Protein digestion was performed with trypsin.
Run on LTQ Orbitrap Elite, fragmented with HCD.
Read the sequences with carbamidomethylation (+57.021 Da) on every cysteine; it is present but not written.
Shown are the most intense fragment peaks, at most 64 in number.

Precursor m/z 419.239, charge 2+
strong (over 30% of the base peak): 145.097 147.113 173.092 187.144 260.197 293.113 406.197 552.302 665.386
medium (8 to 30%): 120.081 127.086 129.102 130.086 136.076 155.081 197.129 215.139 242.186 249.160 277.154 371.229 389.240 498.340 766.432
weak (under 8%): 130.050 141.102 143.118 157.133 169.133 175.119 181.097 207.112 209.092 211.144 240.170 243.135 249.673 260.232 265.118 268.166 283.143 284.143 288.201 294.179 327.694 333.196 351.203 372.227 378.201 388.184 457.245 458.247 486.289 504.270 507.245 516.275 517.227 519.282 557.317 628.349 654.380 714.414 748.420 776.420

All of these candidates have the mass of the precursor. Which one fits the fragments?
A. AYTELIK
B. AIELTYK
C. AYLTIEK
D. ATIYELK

The answer is ATIYELK, option D. For the b and y ions, the match counts are 3 for A, 2 for B, 3 for C and 8 for D.

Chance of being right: 0.99
Ions assigned:
129.10 y1-18
130.09 y1-17
136.08 imm. Y
145.10 a2
147.11 y1
155.08 b2-18
173.09 b2
187.14 internal-TI-28
197.13 internal-TI-18
215.14 internal-TI
242.19 y2-18
243.14 internal-EL
249.16 internal-IY-28
260.20 y2
265.12 internal-YE-28
268.17 b3-18
277.15 internal-IY
293.11 internal-YE
333.20 y5^2
371.23 y3-18
378.20 internal-TIY
388.18 internal-IYE-18
389.24 y3
406.20 internal-IYE
507.25 internal-TIYE
519.28 internal-IYEL
552.30 y4
665.39 y5
748.42 y6-18
766.43 y6